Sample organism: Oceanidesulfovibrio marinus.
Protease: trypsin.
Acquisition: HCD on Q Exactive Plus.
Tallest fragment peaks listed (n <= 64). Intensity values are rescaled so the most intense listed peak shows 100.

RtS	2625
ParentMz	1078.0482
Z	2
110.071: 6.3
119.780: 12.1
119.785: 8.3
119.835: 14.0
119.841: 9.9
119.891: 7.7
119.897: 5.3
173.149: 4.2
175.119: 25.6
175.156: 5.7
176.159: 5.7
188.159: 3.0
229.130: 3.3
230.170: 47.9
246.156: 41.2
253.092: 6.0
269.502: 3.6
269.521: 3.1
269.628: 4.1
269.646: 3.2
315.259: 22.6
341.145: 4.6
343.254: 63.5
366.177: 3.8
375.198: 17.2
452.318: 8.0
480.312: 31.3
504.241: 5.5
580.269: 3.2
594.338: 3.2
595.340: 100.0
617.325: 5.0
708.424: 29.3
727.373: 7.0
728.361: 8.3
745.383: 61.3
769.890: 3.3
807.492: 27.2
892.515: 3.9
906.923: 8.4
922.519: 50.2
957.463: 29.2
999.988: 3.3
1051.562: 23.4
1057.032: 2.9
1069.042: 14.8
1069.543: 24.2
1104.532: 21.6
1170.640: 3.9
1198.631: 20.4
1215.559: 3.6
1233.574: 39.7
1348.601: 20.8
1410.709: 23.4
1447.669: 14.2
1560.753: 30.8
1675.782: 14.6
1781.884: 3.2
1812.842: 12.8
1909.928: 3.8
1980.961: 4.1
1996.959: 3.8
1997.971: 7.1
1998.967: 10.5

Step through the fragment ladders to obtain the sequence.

The 2+ precursor at m/z 1078.0482 corresponds to a neutral mass of 2154.082 Da.

Starting from water plus a proton (19.018), the y series reads from the C-terminus:
y1 175.119: +156.101 = R
y2 246.156: +71.037 = A
y3 375.198: +129.042 = E
y4 504.241: +129.043 = E
y5 617.325: +113.084 = L/I
y6 745.383: +128.058 = Q
y8 957.463: +212.080 = possibly D + P
y9 1104.532: +147.069 = F
y10 1233.574: +129.042 = E
y11 1348.601: +115.027 = D
y12 1447.669: +99.068 = V
y13 1560.753: +113.084 = L/I
y14 1675.782: +115.029 = D
y15 1812.842: +137.060 = H
Difference between MH+ and the last y ion: 342.25 = L/I with the terminal +229.16

b series | from N-terminus | start H+ (1.007):
b1 343.254: +342.247 = L/I with the terminal +229.16
b2 480.312: +137.058 = H
b3 595.340: +115.028 = D
b4 708.424: +113.084 = L/I
b5 807.492: +99.068 = V
b6 922.519: +115.027 = D
b7 1051.562: +129.043 = E
b8 1198.631: +147.069 = F
b10 1410.709: +212.078 = possibly D + P
b 1909.928: +499.219 = an open gap
b 1980.961: +71.033 = A
Difference between MH+ less water and the last b ion: 156.12 = R

Reading, N- to C-terminus: [+229.1629]-LHDLVDEF<212.078>QLEEAR (unresolved stretches are given as masses). L stands for leucine or isoleucine, which have the same mass.

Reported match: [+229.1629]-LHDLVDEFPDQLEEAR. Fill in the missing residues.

- PD: calculated 212.080, observed 212.078
The peptide's calculated mass is 2154.080 Da.

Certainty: very strong, 99%
Peaks accounted for:
175.12	y1
246.16	y2
375.20	y3
504.24	y4
617.33	y5
745.38	y6
957.46	y8
1104.53	y9
1233.57	y10
1348.60	y11
1447.67	y12
1560.75	y13
1675.78	y14
1812.84	y15
906.92	y15++
343.25	b1
480.31	b2
595.34	b3
708.42	b4
807.49	b5
922.52	b6
1051.56	b7
1198.63	b8
1410.71	b10
769.89	b11++
1909.93	b14
1980.96	b15
229.13	y2-NH3
727.37	y6-H2O
728.36	y6-NH3
1215.56	y10-H2O
315.26	a1
452.32	a2
1170.64	a8
1069.04	precursor-H2O++
253.09	int HD
341.15	int PDQ
366.18	int HDL
110.07	imm(H)
230.17	intact tag
1069.54	precursor-H2O++ iso1